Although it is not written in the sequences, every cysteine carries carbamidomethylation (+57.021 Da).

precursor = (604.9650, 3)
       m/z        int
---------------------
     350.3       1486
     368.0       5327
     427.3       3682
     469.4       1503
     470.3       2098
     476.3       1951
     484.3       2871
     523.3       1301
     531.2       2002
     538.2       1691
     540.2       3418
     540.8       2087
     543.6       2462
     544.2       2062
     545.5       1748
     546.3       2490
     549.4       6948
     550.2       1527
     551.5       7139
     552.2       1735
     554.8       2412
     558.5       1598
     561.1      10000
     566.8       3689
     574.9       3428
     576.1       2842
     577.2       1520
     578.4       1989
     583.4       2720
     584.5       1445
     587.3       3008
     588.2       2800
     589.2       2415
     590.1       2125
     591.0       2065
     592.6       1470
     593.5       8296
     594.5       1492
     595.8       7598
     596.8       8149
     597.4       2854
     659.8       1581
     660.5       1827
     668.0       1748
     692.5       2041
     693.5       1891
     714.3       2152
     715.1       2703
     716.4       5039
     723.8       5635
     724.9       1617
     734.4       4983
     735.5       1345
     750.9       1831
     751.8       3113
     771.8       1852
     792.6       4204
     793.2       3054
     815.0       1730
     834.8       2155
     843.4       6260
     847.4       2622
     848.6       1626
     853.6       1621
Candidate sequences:
1. KGCALADHLLHTQPHD, 0.99
Modified residues: only the fixed ones; Mass error: -0.3 ppm; Protein match: Tripeptidyl-peptidase 2 (Tpp2, Q64514); Neutral mass: 1811.873 Da; Stretches of unproven order: G2-D7, T12-Q13, P14-D16
Assignments: y3 or y6++ (368.0); b8++ (427.3); y9++ (549.4); y5 (597.4); b7 (716.4); b13++ (723.8); y6 (734.4); y6 iso1 (735.5); y15++ (843.4); y7 (847.4); y7 iso1 (848.6)

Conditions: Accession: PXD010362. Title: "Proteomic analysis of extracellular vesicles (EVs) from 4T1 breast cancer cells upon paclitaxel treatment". Sample source (organism): Mus musculus. Experimental condition: strain: 4T1; material: extracellular vesicles; treatment: paclitaxel; time: 72 h; medium: EV-depleted medium with 5% FBS. What were the spectra measured on? LTQ Orbitrap Elite. Fragment m/z values are accurate only to about 0.5.